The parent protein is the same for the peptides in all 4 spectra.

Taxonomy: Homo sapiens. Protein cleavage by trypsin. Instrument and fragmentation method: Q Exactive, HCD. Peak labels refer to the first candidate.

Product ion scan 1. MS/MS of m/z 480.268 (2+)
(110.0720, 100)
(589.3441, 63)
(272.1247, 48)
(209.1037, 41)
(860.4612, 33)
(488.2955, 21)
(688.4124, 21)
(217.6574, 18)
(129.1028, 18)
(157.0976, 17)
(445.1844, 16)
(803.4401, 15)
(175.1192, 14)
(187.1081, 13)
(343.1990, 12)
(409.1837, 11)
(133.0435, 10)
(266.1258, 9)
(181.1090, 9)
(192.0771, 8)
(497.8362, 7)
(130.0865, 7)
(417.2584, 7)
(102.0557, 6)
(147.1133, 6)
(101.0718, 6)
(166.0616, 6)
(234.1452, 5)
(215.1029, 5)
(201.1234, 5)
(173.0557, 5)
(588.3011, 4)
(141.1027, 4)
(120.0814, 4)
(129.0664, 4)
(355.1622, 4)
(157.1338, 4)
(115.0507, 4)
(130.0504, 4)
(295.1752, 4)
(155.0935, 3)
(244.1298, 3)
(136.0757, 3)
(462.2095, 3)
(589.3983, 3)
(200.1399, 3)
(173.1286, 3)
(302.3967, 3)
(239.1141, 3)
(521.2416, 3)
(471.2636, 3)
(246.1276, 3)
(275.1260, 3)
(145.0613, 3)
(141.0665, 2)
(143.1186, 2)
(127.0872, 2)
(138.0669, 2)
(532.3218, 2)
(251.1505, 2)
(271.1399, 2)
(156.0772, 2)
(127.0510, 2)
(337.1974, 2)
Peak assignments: a2 at 129.1028, internal GD-28 at 145.0613, b2 at 157.0976, internal GD at 173.0557, internal VT-28 at 173.1286, y1 at 175.1192, internal DV-28 at 187.1081, internal VT at 201.1234, internal DV at 215.1029, a3 at 244.1298, b3 at 272.1247, y4^2 at 295.1752, y2 at 417.2584, p-18^2 at 471.2636, y3 at 488.2955, y4 at 589.3441, y5 at 688.4124, y6 at 803.4401, y7 at 860.4612
Matches:
#1 VGDVTAK[GG]R - 0.99

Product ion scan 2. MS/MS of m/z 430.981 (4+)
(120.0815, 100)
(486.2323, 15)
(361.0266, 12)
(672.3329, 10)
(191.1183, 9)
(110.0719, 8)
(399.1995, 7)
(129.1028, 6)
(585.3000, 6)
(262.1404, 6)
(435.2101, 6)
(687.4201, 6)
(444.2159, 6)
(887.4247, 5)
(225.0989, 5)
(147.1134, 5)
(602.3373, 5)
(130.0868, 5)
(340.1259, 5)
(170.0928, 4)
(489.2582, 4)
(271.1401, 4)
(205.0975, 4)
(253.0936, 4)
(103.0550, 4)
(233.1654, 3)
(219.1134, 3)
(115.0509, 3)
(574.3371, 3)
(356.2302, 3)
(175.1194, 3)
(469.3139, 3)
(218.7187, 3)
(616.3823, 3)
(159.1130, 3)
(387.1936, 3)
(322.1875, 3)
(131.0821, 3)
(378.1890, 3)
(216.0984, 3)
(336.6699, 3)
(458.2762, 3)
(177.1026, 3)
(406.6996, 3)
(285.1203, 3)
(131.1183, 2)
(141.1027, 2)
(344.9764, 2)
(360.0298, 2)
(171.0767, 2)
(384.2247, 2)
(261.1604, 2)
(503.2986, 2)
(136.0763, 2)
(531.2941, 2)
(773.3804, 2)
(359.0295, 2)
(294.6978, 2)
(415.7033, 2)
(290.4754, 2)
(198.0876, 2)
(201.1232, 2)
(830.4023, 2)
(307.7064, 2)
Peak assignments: immonium H at 110.0719, internal GG at 115.0509, immonium F at 120.0815, y1-18 at 129.1028, y1-17 at 130.0868, y1 at 147.1134, internal FG-28 at 177.1026, internal FA-28 at 191.1183, internal GGT-18 at 198.0876, internal FG at 205.0975, internal GGT at 216.0984, internal FA at 219.1134, internal SH at 225.0989, internal LF-28 at 233.1654, internal HD at 253.0936, internal LF at 261.1604, y2 at 262.1404, y6^2 at 336.6699, internal SHD at 340.1259, b2 at 356.2302, y7-18^2 at 378.1890, y7^2 at 387.1936, y3 at 399.1995, y8-18^2 at 406.6996, y8^2 at 415.7033, y9-18^2 at 435.2101, y9^2 at 444.2159, b3 at 469.3139, y4 at 486.2323, internal K[GG]LF at 503.2986, internal K[GG]LFA at 574.3371, y5 at 585.3000, b4 at 616.3823, y6 at 672.3329, b5 at 687.4201, y7 at 773.3804, y8 at 830.4023, y9 at 887.4247
Matches:
#1 LK[GG]LFAFGGTSVSHDK - 0.99

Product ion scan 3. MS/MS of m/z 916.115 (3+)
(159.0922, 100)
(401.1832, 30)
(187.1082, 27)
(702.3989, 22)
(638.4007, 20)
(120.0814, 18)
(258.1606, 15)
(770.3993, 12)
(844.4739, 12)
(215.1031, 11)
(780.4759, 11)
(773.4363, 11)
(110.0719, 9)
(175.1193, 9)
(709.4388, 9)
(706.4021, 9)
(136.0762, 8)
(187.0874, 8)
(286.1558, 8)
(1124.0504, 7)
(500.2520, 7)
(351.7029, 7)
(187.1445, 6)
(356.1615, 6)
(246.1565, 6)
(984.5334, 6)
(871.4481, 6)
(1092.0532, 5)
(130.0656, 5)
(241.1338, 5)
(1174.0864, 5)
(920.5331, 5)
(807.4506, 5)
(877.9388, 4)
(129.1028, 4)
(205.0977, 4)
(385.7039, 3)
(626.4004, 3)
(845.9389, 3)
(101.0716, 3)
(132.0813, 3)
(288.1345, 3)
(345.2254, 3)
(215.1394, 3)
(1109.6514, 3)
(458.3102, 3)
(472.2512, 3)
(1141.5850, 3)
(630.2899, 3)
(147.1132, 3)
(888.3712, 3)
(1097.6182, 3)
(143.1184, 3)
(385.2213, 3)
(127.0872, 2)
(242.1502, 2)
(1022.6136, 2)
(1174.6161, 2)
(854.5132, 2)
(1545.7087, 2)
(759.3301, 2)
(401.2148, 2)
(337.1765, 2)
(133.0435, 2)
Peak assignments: immonium H at 110.0719, immonium Y at 136.0762, immonium W at 159.0922, y1 at 175.1193, a2 at 187.1082, internal TL-28 at 187.1445, b2 at 215.1031, internal TL at 215.1394, y2 at 246.1565, internal VW-28 at 258.1606, internal VW at 286.1558, y3 at 345.2254, y6^2 at 351.7029, internal VWV at 385.2213, b3 at 401.1832, internal SK[GG]A at 401.2148, y4 at 458.3102, internal SK[GG]AA at 472.2512, b4 at 500.2520, y6-64 at 638.4007, y6 at 702.3989, y7-64 at 709.4388, y7 at 773.4363, y8-64 at 780.4759, y8 at 844.4739, y14-64^2 at 845.9389, y14^2 at 877.9388, y9-64 at 1022.6136, y18-64^2 at 1092.0532, y10-64 at 1109.6514, y18^2 at 1124.0504
Matches:
#1 DVWVYDTLHEEWSK[GG]AAPM[Oxidation]LVAR - 0.99
Likely interfering peptide: FGSTQEYEAC[Carbamidomethyl]FGQFILTPHIM[Oxidation]TR/3 at m/z 917.10, with b2 at 205.0977, y6 at 770.3993, y7 at 871.4481, y8 at 984.5334, y9 at 1097.6182

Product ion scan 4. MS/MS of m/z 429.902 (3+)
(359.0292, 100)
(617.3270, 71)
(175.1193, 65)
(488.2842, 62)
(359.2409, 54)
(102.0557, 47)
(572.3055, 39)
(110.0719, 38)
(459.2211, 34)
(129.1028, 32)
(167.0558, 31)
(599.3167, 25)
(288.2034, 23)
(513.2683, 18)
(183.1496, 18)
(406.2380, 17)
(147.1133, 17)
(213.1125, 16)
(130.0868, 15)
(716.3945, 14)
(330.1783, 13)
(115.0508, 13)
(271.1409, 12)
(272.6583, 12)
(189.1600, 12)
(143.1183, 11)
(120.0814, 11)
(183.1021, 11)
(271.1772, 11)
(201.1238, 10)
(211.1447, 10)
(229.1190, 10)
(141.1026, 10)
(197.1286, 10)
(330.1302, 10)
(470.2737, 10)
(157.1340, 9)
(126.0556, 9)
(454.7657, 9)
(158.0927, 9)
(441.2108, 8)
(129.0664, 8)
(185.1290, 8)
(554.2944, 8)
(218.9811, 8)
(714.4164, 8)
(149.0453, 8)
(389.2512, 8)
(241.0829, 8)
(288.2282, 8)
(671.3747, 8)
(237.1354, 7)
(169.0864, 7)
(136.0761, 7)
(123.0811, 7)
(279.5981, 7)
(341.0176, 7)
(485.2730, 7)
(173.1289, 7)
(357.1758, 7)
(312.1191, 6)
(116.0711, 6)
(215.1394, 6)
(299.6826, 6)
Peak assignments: immonium E at 102.0557, internal AI-28 at 157.1340, y1-17 at 158.0927, y1 at 175.1193, internal AI at 185.1290, internal VE-28 at 201.1238, internal VE at 229.1190, y2-17 at 271.1772, y2 at 288.2034, internal EEA-18 at 312.1191, internal EEA at 330.1302, b2 at 330.1783, y3 at 359.2409, y7-18^2 at 406.2380, b3-18 at 441.2108, b3 at 459.2211, y4-18 at 470.2737, internal K[GG]EI at 485.2730, y4 at 488.2842, b4-18 at 554.2944, b4 at 572.3055, y5-18 at 599.3167, y5 at 617.3270, b5 at 671.3747, y6 at 716.3945
Matches:
#1 SK[GG]EIVEEAIR - 0.99

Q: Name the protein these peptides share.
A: Ectoderm-neural cortex protein 1 (ENC1, O14682).

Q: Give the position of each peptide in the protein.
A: SKEIVEEAIR (262-271), DVWVYDTLHEEWSKAAPMLVAR (357-378), LKLFAFGGTSVSHDK (444-458), VGDVTAKR (521-528).

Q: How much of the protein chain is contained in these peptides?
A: 55 of 589 amino acid residues (9%).